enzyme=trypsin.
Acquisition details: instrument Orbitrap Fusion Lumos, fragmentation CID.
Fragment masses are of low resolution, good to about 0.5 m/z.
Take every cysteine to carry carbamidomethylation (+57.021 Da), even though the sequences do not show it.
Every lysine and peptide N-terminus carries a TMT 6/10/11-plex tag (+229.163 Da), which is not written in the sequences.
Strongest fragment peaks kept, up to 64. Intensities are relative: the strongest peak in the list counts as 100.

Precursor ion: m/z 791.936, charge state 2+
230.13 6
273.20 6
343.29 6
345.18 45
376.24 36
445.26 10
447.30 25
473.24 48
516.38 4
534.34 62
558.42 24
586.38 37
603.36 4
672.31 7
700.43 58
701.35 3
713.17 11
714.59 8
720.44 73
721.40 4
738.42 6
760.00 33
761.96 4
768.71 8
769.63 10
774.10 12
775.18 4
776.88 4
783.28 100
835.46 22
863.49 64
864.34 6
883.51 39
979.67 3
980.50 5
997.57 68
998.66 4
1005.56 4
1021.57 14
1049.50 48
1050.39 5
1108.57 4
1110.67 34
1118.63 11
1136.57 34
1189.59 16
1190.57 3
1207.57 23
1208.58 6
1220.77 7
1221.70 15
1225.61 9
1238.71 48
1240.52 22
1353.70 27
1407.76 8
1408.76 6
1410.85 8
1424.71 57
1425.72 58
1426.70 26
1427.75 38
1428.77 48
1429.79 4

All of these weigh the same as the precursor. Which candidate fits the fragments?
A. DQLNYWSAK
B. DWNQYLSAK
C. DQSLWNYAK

Choose A, DQLNYWSAK. The b and y ion matches total 16 for A, 8 for B and 8 for C.

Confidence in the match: very high
Fragment matches: 376.24 y1, 447.30 y2, 534.34 y3, 720.44 y4, 883.51 y5, 997.57 y6, 1110.67 y7, 1238.71 y8, 345.18 b1, 473.24 b2, 586.38 b3, 700.43 b4, 863.49 b5, 1049.50 b6, 1136.57 b7, 1207.57 b8, 516.38 y3-H2O, 979.67 y6-H2O, 980.50 y6-NH3, 1220.77 y8-H2O, 1221.70 y8-NH3, 1118.63 b7-H2O, 1189.59 b8-H2O, 445.26 a2, 558.42 a3, 672.31 a4, 835.46 a5, 1021.57 a6, 1108.57 a7, 783.28 precursor-H2O++, 701.35 b4 M+1, 721.40 y4 M+1, 864.34 b5 M+1, 998.66 y6 M+1, 1050.39 b6 M+1, 1208.58 b8 M+1